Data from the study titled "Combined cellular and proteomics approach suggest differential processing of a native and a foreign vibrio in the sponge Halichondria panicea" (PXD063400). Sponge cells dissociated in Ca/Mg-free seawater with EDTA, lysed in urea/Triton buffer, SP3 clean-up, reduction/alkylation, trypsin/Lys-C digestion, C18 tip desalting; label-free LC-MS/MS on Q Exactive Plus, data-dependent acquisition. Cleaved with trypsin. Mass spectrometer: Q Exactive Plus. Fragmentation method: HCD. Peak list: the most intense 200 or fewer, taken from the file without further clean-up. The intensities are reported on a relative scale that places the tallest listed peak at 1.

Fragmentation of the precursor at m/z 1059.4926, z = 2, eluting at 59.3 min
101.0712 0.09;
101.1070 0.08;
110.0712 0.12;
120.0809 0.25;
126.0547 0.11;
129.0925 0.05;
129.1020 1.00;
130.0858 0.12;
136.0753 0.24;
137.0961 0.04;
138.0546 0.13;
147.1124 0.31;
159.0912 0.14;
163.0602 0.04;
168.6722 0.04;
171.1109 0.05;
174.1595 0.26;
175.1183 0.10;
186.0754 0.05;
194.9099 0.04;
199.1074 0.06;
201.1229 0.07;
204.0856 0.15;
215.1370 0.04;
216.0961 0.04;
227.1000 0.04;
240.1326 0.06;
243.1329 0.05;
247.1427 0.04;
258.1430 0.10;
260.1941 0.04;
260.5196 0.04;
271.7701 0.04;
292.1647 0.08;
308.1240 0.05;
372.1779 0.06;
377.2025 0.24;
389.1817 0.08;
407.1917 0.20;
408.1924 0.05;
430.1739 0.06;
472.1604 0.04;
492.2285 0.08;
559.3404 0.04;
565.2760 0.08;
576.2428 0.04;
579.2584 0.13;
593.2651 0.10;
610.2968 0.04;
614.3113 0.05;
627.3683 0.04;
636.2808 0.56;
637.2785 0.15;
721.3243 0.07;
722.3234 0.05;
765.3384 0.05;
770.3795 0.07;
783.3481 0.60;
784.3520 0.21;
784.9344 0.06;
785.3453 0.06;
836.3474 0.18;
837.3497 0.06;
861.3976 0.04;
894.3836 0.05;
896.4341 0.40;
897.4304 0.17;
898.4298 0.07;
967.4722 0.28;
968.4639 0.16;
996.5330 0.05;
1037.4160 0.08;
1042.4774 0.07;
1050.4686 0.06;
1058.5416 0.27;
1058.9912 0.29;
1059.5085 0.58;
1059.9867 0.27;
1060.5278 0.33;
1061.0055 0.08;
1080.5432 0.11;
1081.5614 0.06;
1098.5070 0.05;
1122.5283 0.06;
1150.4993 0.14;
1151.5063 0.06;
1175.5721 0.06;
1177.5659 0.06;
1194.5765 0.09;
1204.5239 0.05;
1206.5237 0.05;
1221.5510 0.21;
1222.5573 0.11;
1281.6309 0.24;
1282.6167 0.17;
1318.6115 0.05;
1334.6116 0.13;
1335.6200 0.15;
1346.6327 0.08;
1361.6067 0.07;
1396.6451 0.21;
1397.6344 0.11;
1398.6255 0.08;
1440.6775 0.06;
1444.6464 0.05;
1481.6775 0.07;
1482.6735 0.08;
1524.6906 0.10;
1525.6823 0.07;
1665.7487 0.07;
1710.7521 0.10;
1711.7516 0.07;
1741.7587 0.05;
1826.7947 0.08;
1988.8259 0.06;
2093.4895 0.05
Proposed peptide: KYDWQDSNLALFGSDTEK isolated at M+1
Conf.: 99%
Modifications: none; Calculated monoisotopic mass: 2115.9749 Da; Matched intensity: 62%; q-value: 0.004; Observed mass: 2116.971 Da (M+1 peak)
Fragment matches: 147.11: y1, 377.20: y3, 492.23: y4, 579.26: y5, 636.28: y6, 783.35: y7, 896.43: y8, 967.47: y9, 1080.54: y10, 1194.58: y11, 1281.63: y12, 1396.65: y13, 1524.69: y14, 1710.75: y15, 292.16: b2, 407.19: b3, 593.27: b4, 721.32: b5, 836.35: b6, 1037.42: b8, 1150.50: b9, 1221.55: b10, 1334.61: b11, 1481.68: b12, 129.10: y1-H2O, 130.09: y1-NH3, 258.14: y2-H2O, 765.34: y7-H2O, 1177.57: y11-NH3, 389.18: b3-H2O, 576.24: b4-NH3, 1204.52: b10-NH3, 101.11: a1, 565.28: a4, 1050.47: parent-NH3(2+), 1058.99: parent(2+), 101.07: imm Q, 120.08: imm F, 136.08: imm Y, 159.09: imm W, 408.19: b3 iso1, 637.28: y6 iso1, 722.32: b5 iso1, 784.35: y7 iso1, 837.35: b6 iso1, 897.43: y8 iso1, 898.43: y8 iso2, 1151.51: b9 iso1, 1222.56: b10 iso1, 1335.62: b11 iso1, 1482.67: b12 iso1, 1525.68: y14 iso1, 1711.75: y15 iso1